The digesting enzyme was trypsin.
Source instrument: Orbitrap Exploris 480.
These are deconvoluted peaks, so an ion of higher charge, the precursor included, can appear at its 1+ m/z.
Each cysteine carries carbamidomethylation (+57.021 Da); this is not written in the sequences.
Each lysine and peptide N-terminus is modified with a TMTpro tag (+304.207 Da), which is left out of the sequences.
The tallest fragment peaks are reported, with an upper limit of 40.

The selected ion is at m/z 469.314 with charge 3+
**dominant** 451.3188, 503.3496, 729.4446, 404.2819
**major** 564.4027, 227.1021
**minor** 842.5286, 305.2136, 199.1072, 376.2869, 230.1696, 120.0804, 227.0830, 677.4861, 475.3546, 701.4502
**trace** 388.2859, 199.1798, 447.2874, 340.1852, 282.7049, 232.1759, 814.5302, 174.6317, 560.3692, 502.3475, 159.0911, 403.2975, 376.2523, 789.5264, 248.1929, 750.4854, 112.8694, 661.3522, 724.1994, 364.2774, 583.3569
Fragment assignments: y1 451.3188, y2 564.4027, y2^2 282.7049, y3 677.4861, b1 404.2819, b2 503.3496, b4 729.4446, b5 842.5286, a1 376.2869, a2 475.3546, a4 701.4502, a5 814.5302, PE-CO internal 199.1072, PE internal 227.1021, PEL internal 340.1852, whole tag 305.2136
Sequences that fit:
#1 VVPELIK (fairly confident, 90%)
Matched intensity: 88% | Bonds covered: 5 of 6 | Residues the ladder does not order: P3-E4